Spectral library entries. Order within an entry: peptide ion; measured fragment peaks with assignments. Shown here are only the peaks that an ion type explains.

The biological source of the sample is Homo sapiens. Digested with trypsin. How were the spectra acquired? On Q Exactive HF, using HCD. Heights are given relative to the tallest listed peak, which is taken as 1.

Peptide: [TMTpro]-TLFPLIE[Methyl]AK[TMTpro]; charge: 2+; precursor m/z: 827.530
[120.081]=0.023 <imm. F>
[183.149]=0.050 <int PL-CO>
[211.144]=0.121 <int PL>
[245.129]=0.026 <int FP>
[261.160]=0.021 <int LF>
[305.215]=0.264 <tag ion>
[324.228]=0.069 <int PLI>
[358.213]=0.039 <int LFP>
[378.268]=0.089 <a1>
[406.263]=0.592 <b1>
[451.321]=0.471 <y1>
[467.288]=0.036 <int PLIE[Methyl]>
[471.297]=0.026 <int LFPL>
[491.352]=0.120 <a2>
[501.337]=0.119 <b2-H2O>
[519.347]=0.732 <b2>
[522.358]=0.313 <y2>
[538.325]=0.039 <int PLIE[Methyl]A>
[638.421]=0.347 <a3>
[647.402]=0.022 <y3-H2O>
[648.407]=0.027 <b3-H2O>
[665.416]=0.433 <y3>
[666.416]=1.000 <b3>
[760.492]=0.021 <y4-H2O>
[763.471]=0.057 <b4>
[778.501]=0.251 <y4>
[818.526]=0.021 <precursor-H2O^2>
[848.562]=0.079 <a5>
[876.553]=0.283 <b5>
[891.587]=0.061 <y5>
[988.638]=0.701 <y6>
[1132.695]=0.107 <b7>
[1135.706]=0.135 <y7>
[1203.733]=0.067 <b8>
[1248.789]=0.060 <y8>
Probability correct: 90%